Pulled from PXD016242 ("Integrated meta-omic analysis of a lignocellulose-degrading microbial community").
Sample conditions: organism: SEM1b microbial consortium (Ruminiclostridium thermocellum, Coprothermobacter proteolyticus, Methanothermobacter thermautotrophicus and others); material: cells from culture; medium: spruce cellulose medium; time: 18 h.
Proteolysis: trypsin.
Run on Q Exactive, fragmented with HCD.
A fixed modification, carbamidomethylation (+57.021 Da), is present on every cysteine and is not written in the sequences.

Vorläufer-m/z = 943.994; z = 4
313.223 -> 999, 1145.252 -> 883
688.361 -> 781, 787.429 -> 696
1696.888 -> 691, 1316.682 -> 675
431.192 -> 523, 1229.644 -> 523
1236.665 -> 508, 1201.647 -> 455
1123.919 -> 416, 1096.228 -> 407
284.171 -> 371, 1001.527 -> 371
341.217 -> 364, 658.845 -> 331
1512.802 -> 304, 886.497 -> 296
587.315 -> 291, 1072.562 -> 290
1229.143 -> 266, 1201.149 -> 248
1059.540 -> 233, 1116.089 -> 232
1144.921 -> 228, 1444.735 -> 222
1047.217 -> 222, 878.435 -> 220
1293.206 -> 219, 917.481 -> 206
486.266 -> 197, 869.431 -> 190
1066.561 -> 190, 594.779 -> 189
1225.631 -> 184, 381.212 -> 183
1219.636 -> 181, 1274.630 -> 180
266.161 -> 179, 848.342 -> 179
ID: VGAIFMVDM[Oxidation]AHIAGLVAAGVHPSPVPFADVVTTTTHK (confidence 60%); alternatively VGAIFM[Oxidation]VDMAHIAGLVAAGVHPSPVPFADVVTTTTHK (confidence 40%)
Same sequence; the site is what is uncertain.
Source protein: Serine hydroxymethyltransferase (glyA, B5Y8G6); Organism: Coprothermobacter proteolyticus; Neutral mass: 3771.947 Da
Fragment annotation, taking the likeliest candidate:
- y2, 284.171
- y4, 486.266
- y5, 587.315
- y6, 688.361
- y7, 787.429
- y8, 886.497
- y9, 1001.527
- y10, 1072.562
- y11, 1219.636
- y12, 1316.682
- y12++, 658.845
- y14, 1512.802
- y16, 1696.888
- y17++, 917.481
- y21++, 1066.561
- y22++, 1116.089
- y24++, 1201.149
- y25++, 1236.665
- y26++, 1293.206
- y33+++, 1144.921
- b4, 341.217
- b11++, 594.779
- b25++, 1229.143
- y2-H2O, 266.161
- a4, 313.223
- int PSPV, 381.212
- int PFAD, 431.192
- y33+++ M+1, 1145.252
- y24++ M+1, 1201.647
- b25++ M+1, 1229.644